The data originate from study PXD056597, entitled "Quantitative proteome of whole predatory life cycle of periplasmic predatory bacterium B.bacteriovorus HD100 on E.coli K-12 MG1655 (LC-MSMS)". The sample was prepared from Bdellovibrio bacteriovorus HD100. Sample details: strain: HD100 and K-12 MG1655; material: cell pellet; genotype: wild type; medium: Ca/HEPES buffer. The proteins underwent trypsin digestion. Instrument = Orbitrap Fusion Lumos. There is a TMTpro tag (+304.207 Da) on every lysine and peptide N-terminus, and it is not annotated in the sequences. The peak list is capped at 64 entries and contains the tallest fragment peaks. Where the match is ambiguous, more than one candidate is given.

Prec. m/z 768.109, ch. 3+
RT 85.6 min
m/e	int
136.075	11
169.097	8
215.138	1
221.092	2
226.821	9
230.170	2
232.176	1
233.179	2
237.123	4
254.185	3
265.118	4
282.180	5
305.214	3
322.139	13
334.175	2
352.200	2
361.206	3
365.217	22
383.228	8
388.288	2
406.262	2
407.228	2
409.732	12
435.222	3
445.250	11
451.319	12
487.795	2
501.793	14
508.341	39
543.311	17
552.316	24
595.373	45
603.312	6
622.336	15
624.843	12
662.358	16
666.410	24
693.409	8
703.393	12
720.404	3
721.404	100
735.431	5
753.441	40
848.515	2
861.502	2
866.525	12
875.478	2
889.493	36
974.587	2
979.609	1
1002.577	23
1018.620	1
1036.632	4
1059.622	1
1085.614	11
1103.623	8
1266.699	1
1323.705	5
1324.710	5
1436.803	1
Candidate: TESVPAITYGLLSASGK
Confidence in the match: firm, 99%
Mods: only the fixed ones
Calculated mass: 2301.3077 Da
Intensity explained: 75%
Bond coverage: 14 of 16
Source protein: Uncharacterized protein (Bd2587, Q6MK27)
Neutral mass: 2301.305 Da
Peak labels: 451.319 [y1]; 508.341 [y2]; 595.373 [y3]; 666.410 [y4]; 753.441 [y5]; 866.525 [y6]; 979.609 [y7]; 1036.632 [y8]; 406.262 [b1]; 622.336 [b3]; 721.404 [b4]; 889.493 [b6]; 1002.577 [b7]; 1103.623 [b8]; 1266.699 [b9]; 1323.705 [b10]; 1436.803 [b11]; 735.431 [y5-H2O]; 848.515 [y6-H2O]; 1018.620 [y8-H2O]; 703.393 [b4-H2O]; 1085.614 [b8-H2O]; 693.409 [a4]; 861.502 [a6]; 974.587 [a7]; 169.097 [int(PA)]; 215.138 [int(IT)]; 221.092 [int(YG)]; 237.123 [int(TY-CO)]; 265.118 [int(TY)]; 282.180 [int(PAI)]; 322.139 [int(TYG)]; 334.175 [int(YGL)]; 383.228 [int(PAIT)]; 435.222 [int(ITYG)]; 603.312 [int(PAITYG)]; 136.075 [imm Y]; 305.214 [tag ion]; 1324.710 [b10 M+1]